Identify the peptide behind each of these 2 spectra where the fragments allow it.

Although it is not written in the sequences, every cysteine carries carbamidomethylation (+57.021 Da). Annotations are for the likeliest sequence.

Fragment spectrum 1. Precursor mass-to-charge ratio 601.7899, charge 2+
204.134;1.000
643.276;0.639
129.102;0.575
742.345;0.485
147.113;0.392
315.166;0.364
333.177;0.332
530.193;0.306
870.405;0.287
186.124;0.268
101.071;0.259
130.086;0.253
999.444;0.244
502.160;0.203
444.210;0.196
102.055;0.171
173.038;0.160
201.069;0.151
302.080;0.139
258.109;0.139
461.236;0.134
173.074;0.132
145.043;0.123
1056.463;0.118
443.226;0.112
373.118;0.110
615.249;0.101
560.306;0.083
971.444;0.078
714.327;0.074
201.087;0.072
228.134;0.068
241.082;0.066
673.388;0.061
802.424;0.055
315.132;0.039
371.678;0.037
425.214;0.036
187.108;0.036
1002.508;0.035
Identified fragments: none made
Candidate: no reliable match
Measured neutral mass: 1201.565 Da

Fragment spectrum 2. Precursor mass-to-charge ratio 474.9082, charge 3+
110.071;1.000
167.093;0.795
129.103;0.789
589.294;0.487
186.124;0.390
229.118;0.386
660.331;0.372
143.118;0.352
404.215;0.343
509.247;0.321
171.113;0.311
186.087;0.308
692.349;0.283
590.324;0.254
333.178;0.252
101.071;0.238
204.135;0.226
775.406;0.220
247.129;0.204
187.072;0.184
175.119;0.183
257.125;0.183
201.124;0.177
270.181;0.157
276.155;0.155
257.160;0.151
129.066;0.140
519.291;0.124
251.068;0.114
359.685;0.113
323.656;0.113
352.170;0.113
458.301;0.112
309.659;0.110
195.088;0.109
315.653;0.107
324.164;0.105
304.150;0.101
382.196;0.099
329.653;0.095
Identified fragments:
ion	m/z
y2 +KE	276.155
y3 +G	333.178
y3^2+	167.093
y4 +A	404.215
y6 +GQ	589.294
y7 +A	660.331
b2 +LG	171.113
b7	692.349
b8^2+ +A	382.196
a2	143.118
int AG	129.066
int NA	186.087
int GK	186.124
int GH	195.088
int NAA	257.125
int AGK	257.160
imm Q	101.071
imm H	110.071
Candidate: LGHGVNNAAGQAGKE [0.99]
Precursor error: +1.1 ppm
Backbone bonds with an ion: 7 of 14
Measured neutral mass: 1421.703 Da
Cleavage: one end was not made by the enzyme

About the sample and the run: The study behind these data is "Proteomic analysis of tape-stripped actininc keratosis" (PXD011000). Sample organism: Homo sapiens. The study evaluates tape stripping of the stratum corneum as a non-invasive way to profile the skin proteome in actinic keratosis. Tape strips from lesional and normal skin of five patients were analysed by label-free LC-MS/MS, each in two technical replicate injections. The sample: material: skin stratum corneum (tape strip); clinical group: actinic keratosis lesion. The digesting enzyme was trypsin. MS2 spectra: HCD, acquired on Q Exactive.